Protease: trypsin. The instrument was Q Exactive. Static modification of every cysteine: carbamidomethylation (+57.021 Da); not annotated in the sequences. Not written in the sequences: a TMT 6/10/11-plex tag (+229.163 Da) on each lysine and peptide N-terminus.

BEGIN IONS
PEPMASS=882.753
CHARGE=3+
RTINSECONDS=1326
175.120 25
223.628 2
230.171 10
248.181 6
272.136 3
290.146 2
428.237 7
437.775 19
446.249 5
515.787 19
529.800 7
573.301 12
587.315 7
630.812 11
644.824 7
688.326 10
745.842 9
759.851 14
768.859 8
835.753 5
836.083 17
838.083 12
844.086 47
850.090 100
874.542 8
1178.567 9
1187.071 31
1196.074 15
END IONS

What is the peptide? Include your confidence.
- TAKDS[Phospho]DDDDDVAVTVDRDR | 0.99

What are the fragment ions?
175.120: y1, 223.628: y3++, 230.171: intact tag, 272.136: y2-H2O, 290.146: y2, 428.237: y3-H2O, 437.775: b4++, 446.249: y3, 515.787: y9++, 529.800: b6-H3PO4++, 573.301: y10++, 587.315: b7-H3PO4++, 630.812: y11++, 644.824: b8-H3PO4++, 688.326: y12++, 745.842: y13++, 759.851: b10-H3PO4++, 850.090: precursor-H3PO4+++, 874.542: b4

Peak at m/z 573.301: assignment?
You are looking at y10++ at m/z 573.301, which corresponds to the last 10 residues (DVAVTVDRDR), charge 2+.

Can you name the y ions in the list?
y1, y2, y3, y9, y10, y11, y12 and y13.

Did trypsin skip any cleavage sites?
It contains 2, located after K3 and R17.

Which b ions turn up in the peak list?
b4.